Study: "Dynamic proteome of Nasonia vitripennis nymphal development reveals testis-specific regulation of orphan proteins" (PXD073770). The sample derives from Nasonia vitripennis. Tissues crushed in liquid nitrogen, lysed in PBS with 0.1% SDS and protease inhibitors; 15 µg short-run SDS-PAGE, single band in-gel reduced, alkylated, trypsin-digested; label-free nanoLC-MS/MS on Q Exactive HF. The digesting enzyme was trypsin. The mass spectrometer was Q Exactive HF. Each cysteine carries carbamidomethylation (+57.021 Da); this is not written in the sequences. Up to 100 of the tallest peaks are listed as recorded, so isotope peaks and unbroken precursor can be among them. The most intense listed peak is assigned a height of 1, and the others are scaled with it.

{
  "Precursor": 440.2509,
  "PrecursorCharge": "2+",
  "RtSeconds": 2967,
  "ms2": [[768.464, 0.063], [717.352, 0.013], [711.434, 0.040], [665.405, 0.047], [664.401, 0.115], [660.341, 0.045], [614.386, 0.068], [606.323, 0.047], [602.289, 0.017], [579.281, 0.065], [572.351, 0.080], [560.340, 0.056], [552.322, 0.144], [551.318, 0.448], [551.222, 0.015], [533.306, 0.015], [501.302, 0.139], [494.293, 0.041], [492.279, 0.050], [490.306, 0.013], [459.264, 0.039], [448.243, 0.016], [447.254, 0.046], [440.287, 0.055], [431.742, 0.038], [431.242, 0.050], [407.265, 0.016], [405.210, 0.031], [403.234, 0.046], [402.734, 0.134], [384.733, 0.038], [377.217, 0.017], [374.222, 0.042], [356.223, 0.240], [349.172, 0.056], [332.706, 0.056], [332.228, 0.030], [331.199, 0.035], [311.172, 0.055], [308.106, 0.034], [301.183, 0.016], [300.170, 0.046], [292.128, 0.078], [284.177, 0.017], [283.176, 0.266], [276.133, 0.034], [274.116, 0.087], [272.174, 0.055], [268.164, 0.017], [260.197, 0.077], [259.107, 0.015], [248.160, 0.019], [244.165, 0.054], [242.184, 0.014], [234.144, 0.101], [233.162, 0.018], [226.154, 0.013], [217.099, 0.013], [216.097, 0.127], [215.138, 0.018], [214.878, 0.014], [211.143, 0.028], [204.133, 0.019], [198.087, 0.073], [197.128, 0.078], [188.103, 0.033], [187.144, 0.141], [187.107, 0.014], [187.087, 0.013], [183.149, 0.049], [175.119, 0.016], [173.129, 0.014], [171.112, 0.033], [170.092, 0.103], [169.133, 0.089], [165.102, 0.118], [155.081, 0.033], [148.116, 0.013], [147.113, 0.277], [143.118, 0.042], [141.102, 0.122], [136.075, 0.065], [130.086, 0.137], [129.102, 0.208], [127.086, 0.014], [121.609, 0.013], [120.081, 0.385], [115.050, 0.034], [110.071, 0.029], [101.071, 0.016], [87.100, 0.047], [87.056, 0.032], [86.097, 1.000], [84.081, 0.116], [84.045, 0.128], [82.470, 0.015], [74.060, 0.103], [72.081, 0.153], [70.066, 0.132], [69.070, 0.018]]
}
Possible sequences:
1. GGTLGSFIK	99%
Molecular formula: C40H66N10O12; Precursor mass error: +1.2 ppm; Matched intensity: 58%; Protein: Glutathione peroxidase (100677983, A0A7M7HDW6); Order not fixed by the main ion series: none
Marked peaks: 74.06 [immonium T], 84.08 [immonium K-NH3], 86.10 [immonium L/I], 87.06 [a2], 87.10 [immonium L/I M+1], 115.05 [b2], 120.08 [immonium F], 129.10 [y1-H2O], 130.09 [y1-NH3], 143.12 [internal LG-CO], 147.11 [y1], 148.12 [y1 M+1], 171.11 [internal LG], 187.14 [internal TL-CO], 188.10 [a3], 197.13 [internal TL-H2O], 198.09 [b3-H2O], 215.14 [internal TL], 216.10 [b3], 217.10 [b3 M+1], 242.18 [y2-H2O], 260.20 [y2], 274.12 [internal GSF-H2O], 292.13 [internal GSF], 311.17 [b4-H2O], 332.71 [y6^2+], 374.22 [y7-H2O^2+], 402.73 [y8-H2O^2+], 403.23 [y8-H2O^2+ M+1], 405.21 [internal LGSF], 407.27 [y3], 431.24 [parent-H2O^2+], 431.74 [parent-H2O^2+ M+1], 494.29 [y4], 533.31 [y5-H2O], 551.32 [y5], 552.32 [y5 M+1], 602.29 [b7-H2O], 664.40 [y6], 665.41 [y6 M+1]